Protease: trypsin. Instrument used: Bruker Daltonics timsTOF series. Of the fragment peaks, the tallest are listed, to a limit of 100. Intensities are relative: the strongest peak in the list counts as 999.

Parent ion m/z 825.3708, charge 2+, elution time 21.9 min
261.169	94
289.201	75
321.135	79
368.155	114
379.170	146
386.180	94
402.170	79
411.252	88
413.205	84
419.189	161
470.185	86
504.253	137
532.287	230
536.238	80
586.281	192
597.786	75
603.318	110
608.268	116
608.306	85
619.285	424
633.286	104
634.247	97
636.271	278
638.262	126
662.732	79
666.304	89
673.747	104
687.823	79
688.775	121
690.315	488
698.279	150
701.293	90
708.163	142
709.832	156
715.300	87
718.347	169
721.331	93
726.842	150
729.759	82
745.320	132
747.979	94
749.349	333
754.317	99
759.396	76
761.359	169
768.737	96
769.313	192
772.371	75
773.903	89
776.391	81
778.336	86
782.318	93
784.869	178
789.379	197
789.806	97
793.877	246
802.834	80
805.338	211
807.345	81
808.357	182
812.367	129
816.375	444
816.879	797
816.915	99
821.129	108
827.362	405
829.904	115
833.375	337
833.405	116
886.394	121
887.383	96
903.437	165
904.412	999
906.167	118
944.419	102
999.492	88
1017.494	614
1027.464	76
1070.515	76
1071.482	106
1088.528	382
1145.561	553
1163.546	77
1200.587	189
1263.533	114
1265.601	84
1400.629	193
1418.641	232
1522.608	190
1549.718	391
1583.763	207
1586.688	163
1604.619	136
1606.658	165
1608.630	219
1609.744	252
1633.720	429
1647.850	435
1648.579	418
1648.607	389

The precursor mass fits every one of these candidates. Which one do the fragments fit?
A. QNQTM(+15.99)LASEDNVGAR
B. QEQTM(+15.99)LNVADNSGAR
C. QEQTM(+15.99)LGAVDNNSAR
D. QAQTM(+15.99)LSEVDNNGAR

Final answer: B, QEQTM(+15.99)LNVADNSGAR. The matched b and y ions number 1 for A, 8 for B, 4 for C and 1 for D.

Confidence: fairly high, 90%
Ion assignments: y5+ = 504.253 | y6+ = 619.285 | y7+ = 690.315 | y8+ = 789.379 | y9+ = 903.437 | y11+ = 1163.546 | y14++ = 761.359 | b5+ = 634.247 | y8-NH3+ = 772.371 | y9-NH3+ = 886.394 | y10-NH3+ = 999.492 | y13-H2O++ = 687.823 | b3-H2O+ = 368.155 | b4-NH3+ = 470.185 | precursor-H2O++ = 816.375 | precursor-NH3++ = 816.879